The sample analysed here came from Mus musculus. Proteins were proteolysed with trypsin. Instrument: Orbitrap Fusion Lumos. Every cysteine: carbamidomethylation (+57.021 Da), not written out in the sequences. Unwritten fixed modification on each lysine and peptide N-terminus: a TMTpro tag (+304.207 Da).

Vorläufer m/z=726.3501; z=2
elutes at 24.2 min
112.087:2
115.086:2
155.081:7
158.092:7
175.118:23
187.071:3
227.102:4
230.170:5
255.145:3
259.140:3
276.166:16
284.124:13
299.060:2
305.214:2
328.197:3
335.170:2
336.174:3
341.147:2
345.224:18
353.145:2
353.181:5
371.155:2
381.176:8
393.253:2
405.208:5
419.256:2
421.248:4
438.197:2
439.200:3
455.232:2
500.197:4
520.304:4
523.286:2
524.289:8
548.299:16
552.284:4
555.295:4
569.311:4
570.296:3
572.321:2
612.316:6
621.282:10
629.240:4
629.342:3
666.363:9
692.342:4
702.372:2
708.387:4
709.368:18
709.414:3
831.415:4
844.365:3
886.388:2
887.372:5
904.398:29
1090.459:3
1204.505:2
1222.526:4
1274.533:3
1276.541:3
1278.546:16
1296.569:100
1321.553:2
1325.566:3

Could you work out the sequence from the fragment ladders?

In neutral form, the 2+ precursor at m/z 726.3501 has a mass of 1450.686 Da.

y series, C-terminal residue first, counted from water plus a proton (19.018):
y1 175.118: +156.100 = R
y2 276.166: +101.048 = T
y3 405.208: +129.042 = E
y5 621.282: +216.074 = a gap (could be D + T, or E + S, in either order)
y? 904.398: +283.116 = a gap (could be P + W, in either order)
y? 1090.459: +186.061 = a gap (could be W, or A + D, or E + G, in either order)
Last y ion to MH+: 361.23 = G with the terminal +304.21

Take a proton (1.007) as the start and read the b series from the N-terminus:
b? 419.256: +418.249 = maybe N, or G + G, after taking off the terminal +304.21
b? 548.299: +129.043 = E
b? 702.372: +154.073 = a gap (could be G + P, in either order)
b? 831.415: +129.043 = E

b 419.256 plus y 1090.459 differs from the neutral mass plus two protons by 57.01 = G

What the steps support is GGE[gap 154.073]E[gap 216.074]ETR; they leave the rest open.

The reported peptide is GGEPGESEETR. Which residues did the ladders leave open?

154.073 Da is PG, whose residues add up to 154.074.
216.074 Da is SE, whose residues add up to 216.075.
Whole peptide: calculated 1450.686 Da, measured 1450.686.

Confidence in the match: 0.99
Ion assignments: imm. R-NH3 112.087, y1-NH3 158.092, y1 175.118, y2-NH3 259.140, y2 276.166, int. GEP 284.124, whole tag 305.214, int. GEPG 341.147, int. PGES 371.155, y3 405.208, b2 419.256, int. PGESE 500.197, a3 520.304, b3 548.299, y5 621.282, int. PGESEE 629.240, b5 702.372, b6 831.415, y8-H2O 886.388, y8-NH3 887.372, y8 904.398, y10 1090.459